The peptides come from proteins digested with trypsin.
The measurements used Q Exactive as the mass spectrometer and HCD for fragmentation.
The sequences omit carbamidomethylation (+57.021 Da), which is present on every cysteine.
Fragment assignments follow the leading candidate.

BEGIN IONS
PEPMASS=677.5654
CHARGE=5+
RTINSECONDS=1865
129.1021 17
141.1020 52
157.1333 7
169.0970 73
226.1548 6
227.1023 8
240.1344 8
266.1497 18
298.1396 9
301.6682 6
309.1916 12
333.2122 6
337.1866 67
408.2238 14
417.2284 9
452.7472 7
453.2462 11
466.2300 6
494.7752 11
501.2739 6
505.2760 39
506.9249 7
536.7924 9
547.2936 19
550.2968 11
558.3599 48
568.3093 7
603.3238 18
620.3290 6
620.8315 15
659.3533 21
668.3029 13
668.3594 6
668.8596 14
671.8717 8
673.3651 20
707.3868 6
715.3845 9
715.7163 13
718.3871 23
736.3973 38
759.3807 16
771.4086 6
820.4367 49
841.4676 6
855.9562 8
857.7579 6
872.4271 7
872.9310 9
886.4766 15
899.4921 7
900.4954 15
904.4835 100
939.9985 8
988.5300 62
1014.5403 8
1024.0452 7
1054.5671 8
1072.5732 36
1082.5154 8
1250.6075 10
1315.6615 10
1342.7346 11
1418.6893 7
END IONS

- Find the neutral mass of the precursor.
  3382.791 Da, the result of (m/z minus 1.00728) times 5.

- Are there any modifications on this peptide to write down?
  No.

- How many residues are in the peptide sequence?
  Its length is 35 residues.

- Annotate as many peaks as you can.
    904.4835 b10
  169.0970 int PA
  337.1866 int PAPA
  141.1020 int PA-CO
  820.4367 y15++
  558.3599 y5
  505.2760 int PAPAPA
  736.3973 b8
  1072.5732 b12
  718.3871 b8-H2O
  659.3533 y19+++
  547.2936 y15+++
  603.3238 y17+++
  266.1497 int PAP
  129.1021 y1-H2O
  620.8315 b14++
  886.4766 b10-H2O
  408.2238 b9-H2O++
  715.7163 y21+++ isotope
  550.2968 b6-H2O
  1342.7346 y12
  494.7752 y9++
  417.2284 b9++
  298.1396 int APE
  715.3845 y21+++
  536.7924 b12++
  671.8717 y12++
  227.1023 int PE
  240.1344 b5-H2O++
  855.9562 y16++
  1054.5671 b12-H2O
  939.9985 y18++
  1024.0452 y20++
  568.3093 b6
  452.7472 b10++
  333.2122 y3
  771.4086 y23+++
  707.3868 y13++
  226.1548 int KP
  466.2300 int PAPEA
  501.2739 b11++

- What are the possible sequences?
  * EAAKPAPAPAPAPAPAPAPAPEAPKEPAFDPKSVK, confident

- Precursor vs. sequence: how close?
  The m/z calculates to 677.5658, so the error is -0.6 ppm.

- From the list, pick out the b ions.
  b6, b8, b9, b10, b11, b12 and b14.